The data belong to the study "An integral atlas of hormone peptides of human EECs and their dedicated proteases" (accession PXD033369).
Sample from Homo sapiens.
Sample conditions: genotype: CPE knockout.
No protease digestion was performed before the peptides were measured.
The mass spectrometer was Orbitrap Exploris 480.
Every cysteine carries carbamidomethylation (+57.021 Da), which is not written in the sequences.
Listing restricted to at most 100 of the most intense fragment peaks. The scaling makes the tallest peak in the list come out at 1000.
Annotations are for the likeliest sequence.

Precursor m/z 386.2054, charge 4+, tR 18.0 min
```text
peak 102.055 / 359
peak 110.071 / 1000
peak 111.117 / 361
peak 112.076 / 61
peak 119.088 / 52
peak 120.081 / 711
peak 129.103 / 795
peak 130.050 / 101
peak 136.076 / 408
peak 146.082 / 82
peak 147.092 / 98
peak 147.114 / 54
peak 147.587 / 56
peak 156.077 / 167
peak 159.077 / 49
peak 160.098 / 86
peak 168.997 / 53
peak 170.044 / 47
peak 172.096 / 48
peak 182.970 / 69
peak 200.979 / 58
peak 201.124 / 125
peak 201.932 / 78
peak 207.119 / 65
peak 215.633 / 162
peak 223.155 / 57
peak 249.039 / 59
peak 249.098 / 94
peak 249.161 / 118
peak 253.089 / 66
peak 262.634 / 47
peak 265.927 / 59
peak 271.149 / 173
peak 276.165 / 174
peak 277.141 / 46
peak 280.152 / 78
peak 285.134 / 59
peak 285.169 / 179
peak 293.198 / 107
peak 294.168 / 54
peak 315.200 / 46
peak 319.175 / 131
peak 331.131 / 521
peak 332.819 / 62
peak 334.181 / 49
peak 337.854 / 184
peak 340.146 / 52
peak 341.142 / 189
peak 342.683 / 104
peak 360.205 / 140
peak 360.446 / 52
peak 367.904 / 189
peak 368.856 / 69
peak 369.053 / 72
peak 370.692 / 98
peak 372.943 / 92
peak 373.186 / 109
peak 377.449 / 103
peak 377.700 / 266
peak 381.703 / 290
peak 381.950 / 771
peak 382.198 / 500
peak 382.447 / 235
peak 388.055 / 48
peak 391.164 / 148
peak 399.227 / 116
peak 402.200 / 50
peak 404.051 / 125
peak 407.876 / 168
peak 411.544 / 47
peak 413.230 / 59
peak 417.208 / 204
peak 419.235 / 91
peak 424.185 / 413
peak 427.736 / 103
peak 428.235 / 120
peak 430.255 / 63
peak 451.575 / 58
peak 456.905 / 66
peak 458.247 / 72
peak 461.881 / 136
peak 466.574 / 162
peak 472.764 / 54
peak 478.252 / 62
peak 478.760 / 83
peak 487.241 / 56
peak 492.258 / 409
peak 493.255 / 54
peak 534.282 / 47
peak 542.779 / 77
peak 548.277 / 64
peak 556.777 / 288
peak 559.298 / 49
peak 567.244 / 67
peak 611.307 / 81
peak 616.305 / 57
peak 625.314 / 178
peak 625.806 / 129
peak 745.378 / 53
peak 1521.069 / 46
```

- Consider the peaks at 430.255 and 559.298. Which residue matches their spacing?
  A residue mass of 129.043, that of glutamate (E), matches the observed gap of 129.043.

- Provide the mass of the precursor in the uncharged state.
  The expression (m/z − 1.00728) × 4 evaluates to 1540.792 Da.

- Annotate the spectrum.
  imm. E = 102.055; imm. H = 110.071; imm. F = 120.081; y1-NH3 = 129.103; b2++ = 147.587; y3-NH3++ = 207.119; y3++ = 215.633; y4-H2O++ = 271.149; b4-H2O++ = 276.165; b2-NH3 = 277.141; y4++ = 280.152; HF internal = 285.134; b4++ = 285.169; y2 = 293.198; b2 = 294.168; b5++ = 342.683; y6++ = 373.186; precursor-H2O++++ = 381.703; precursor-NH3++++ = 381.950; precursor-NH3++++ 13C = 382.198; precursor-NH3++++ 13C2 = 382.447; b6++ = 399.227; y3-NH3 = 413.230; b10+++ = 417.208; b7++ = 427.736; y3 = 430.255; y8++ = 487.241; b8++ = 492.258; y9-NH3++ = 542.779; b9++ = 556.777; y4 = 559.298; b10-H2O++ = 616.305; b10++ = 625.314; y6 = 745.378

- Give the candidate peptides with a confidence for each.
  * HRFKDLGEEHFK-[Amidated] | very high

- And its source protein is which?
  Albumin (ALB, P02769, Bos taurus), residues 33 to 44.

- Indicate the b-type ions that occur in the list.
  b2, b4, b5, b6, b7, b8, b9 and b10.

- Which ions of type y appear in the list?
  y2, y3, y4, y6 and y8.